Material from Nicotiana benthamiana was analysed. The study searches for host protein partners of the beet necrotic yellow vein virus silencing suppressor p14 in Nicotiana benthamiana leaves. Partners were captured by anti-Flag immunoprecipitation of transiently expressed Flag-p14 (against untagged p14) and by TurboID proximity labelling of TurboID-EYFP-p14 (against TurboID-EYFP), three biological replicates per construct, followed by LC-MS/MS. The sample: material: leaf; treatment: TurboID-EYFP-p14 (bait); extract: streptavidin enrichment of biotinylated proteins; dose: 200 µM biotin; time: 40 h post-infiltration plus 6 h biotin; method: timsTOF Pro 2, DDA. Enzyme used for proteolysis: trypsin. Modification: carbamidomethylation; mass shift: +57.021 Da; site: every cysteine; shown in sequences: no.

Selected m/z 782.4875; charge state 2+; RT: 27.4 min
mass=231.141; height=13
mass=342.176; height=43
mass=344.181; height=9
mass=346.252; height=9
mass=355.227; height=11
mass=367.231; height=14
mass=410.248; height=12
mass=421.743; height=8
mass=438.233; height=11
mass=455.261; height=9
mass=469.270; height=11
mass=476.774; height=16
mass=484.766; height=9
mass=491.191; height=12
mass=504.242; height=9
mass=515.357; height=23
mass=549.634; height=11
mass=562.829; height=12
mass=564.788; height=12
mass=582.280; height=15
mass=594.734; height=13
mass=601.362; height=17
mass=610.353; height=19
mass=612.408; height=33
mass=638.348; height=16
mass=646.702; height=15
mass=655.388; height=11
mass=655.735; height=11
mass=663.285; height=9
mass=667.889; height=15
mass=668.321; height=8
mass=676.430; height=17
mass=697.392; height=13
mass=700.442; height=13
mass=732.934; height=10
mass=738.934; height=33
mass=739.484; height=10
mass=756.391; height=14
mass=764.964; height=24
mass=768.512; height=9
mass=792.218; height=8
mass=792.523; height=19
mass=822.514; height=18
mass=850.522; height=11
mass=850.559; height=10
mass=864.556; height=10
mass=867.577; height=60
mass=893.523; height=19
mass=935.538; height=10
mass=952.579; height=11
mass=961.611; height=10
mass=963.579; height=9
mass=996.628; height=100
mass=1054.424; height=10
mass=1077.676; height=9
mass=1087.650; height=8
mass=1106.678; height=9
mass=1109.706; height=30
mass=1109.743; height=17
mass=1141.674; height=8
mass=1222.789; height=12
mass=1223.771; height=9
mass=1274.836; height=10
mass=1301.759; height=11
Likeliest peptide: VNQLIEVRPGIVVK
Reliability: near certain, 99%
Modified residues: none
Molecular formula: C71H126N20O19
Precursor mass error: +6.2 ppm
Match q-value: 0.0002
Residues whose order the peaks leave open: N2-Q3, G10-I11, V12-K14
Fragment annotation: b3 at 342.18, internal PGIV at 367.23, internal VRPG at 410.25, b4-NH3 at 438.23, b4 at 455.26, b8++ at 476.77, y5 at 515.36, b11-H2O++ at 601.36, b11++ at 610.35, y6 at 612.41, b6 at 697.39, y13++ at 732.93, y7 at 768.51, y8-NH3 at 850.56, y8 at 867.58, b8-NH3 at 935.54, y9 at 996.63, y10 at 1109.71, y11 at 1222.79, b12-NH3 at 1301.76